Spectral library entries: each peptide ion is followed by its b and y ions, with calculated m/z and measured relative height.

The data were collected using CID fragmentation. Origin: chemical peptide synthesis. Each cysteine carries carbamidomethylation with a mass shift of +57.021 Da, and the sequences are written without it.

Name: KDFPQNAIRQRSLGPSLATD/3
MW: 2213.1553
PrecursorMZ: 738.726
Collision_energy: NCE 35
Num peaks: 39
235.092 48 y2
244.129 22 b2
306.130 10 y3
391.198 42 b3
401.198 10 b7++
419.214 2 y4
488.250 4 b4
506.246 2 y5
535.791 8 b9++
599.820 16 b10++
603.298 18 y6
616.309 11 b5
650.852 9 y12++
677.871 21 b11++
707.394 28 y13++
721.387 47 b12++
730.352 31 b6
742.913 3 y14++
773.404 6 y8
777.929 45 b13++
799.934 15 y15++
801.389 8 b7
806.439 33 b14++
854.966 62 b15++
860.436 13 y9
863.963 26 y16++
898.482 51 b16++
912.490 615 y17++
955.024 284 b17++
986.024 716 y18++
990.542 716 b18++
1016.537 6 y10
1041.066 26 b19++
1043.537 999 y19++
1070.574 4 b9
1144.596 5 y11
1300.697 1 y12
1354.734 1 b11
1554.850 1 b13

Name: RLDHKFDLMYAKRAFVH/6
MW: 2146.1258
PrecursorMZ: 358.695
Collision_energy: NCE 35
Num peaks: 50
156.077 187 y1
174.764 4 b4+++
193.113 28 b3++
210.455 4 y5+++
217.463 92 b5+++
237.129 17 y4++
253.154 72 y6+++
255.145 66 y2
261.643 66 b4++
266.485 59 b6+++
270.192 235 b2
276.833 60 y7+++
304.828 592 b7+++
315.180 75 y5++
325.690 229 b5++
331.187 234 y8+++
342.522 78 b8+++
374.867 620 y9+++
379.227 306 y6++
385.219 466 b3
386.203 148 b9+++
399.224 371 b6++
402.214 18 y3
412.562 999 y10+++
414.746 420 y7++
440.557 16 b10+++
450.904 246 y11+++
456.738 69 b7++
473.251 54 y4
496.277 963 y8++
513.280 145 b8++
522.278 85 b4
542.626 42 y13+++
558.968 4 b13+++
561.797 448 y9++
578.800 132 b9++
582.647 4 b14+++
588.312 5 y14+++
618.340 47 y10++
626.654 1 y15+++
629.352 14 y5
631.670 4 b15+++
650.373 5 b5
660.332 11 b10++
664.349 2 y16+++
675.853 18 y11++
695.850 1 b11++
757.447 9 y6
759.898 1 b12++
797.442 2 b6

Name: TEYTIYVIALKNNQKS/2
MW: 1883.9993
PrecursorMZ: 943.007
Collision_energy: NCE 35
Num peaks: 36
362.203 24 y3
394.161 66 b3
476.246 83 y4
495.209 102 b4
508.298 14 y9++
557.833 35 y10++
590.289 586 y5
608.293 81 b5
639.364 76 y11++
648.366 11 b11++
695.906 74 y12++
705.387 16 b12++
718.384 641 y6
746.430 150 y13++
762.409 49 b13++
771.356 144 b6
826.438 212 b14++
827.962 257 y14++
831.468 608 y7
870.424 211 b7
890.486 105 b15++
892.483 30 y15++
902.505 999 y8
983.508 125 b8
1015.589 949 y9
1054.546 196 b9
1114.658 491 y10
1167.630 114 b10
1277.721 806 y11
1295.725 13 b11
1390.805 94 y12
1409.767 72 b12
1491.853 37 y13
1523.810 70 b13
1651.869 135 b14
1654.916 17 y14

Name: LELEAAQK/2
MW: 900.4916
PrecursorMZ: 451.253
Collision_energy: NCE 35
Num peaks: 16
147.113 10 y1
209.126 1 y4++
243.134 434 b2
275.171 8 y2
330.190 24 y6++
346.208 60 y3
356.218 57 b3
394.711 94 y7++
417.246 67 y4
485.261 25 b4
546.288 168 y5
556.298 16 b5
627.335 12 b6
659.372 999 y6
755.393 29 b7
788.415 57 y7

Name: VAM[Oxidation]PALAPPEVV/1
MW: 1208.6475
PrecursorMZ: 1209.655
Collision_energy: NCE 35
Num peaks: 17
346.197 1 y3
415.201 1 b4
443.250 21 y4
486.238 3 b5
540.303 999 y5
599.322 26 b6
611.340 107 y6
670.359 175 b7
724.424 19 y7
767.412 22 b8
795.461 1 y8
864.465 2 b9
892.514 144 y9
993.507 42 b10
1039.549 37 y10
1092.576 323 b11
1110.586 8 y11

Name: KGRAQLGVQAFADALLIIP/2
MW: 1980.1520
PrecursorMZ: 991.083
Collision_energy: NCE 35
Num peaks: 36
342.225 2 b3
342.239 2 y3
413.262 6 b4
455.323 1 y4
505.299 1 b10++
541.320 4 b5
568.407 1 y5
614.352 3 b12++
639.444 6 y6
654.405 6 b6
671.865 15 b13++
707.383 4 b14++
711.426 4 b7
763.926 30 b15++
810.494 14 b8
820.468 111 b16++
825.508 7 y8
877.010 404 b17++
898.525 11 y17++
927.036 17 y18++
933.552 999 b18++
938.553 32 b9
1009.590 11 b10
1043.614 3 y10
1156.659 8 b11
1171.672 3 y11
1227.696 9 b12
1270.741 6 y12
1327.762 1 y13
1342.723 24 b13
1413.760 5 b14
1526.844 3 b15
1568.905 1 y15
1639.928 3 b16
1639.942 3 y16
1853.064 1 y18

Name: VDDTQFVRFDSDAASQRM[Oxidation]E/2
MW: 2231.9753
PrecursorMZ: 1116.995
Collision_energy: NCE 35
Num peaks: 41
330.130 1 b3
431.177 1 b4
451.197 4 y3
559.236 5 b5
563.227 1 y10++
579.255 6 y4
612.288 3 b10++
636.762 1 y11++
655.804 3 b11++
666.288 12 y5
706.304 8 b6
714.812 10 y12++
737.325 15 y6
764.346 6 y13++
784.355 4 b14++
808.362 357 y7
827.871 3 b15++
837.881 10 y14++
891.900 5 b16++
901.910 9 y15++
923.389 16 y8
952.434 613 y16++
961.474 53 b8
969.951 154 b17++
1009.947 999 y17++
1010.421 999 y9
1043.468 72 b18++
1067.461 19 y18++
1125.448 15 y10
1223.569 609 b10
1272.516 26 y11
1310.601 16 b11
1425.628 701 b12
1428.617 15 y12
1496.665 27 b13
1527.686 1 y13
1567.702 35 b14
1654.734 13 b15
1782.793 11 b16
1802.813 1 y15
1938.894 1 b17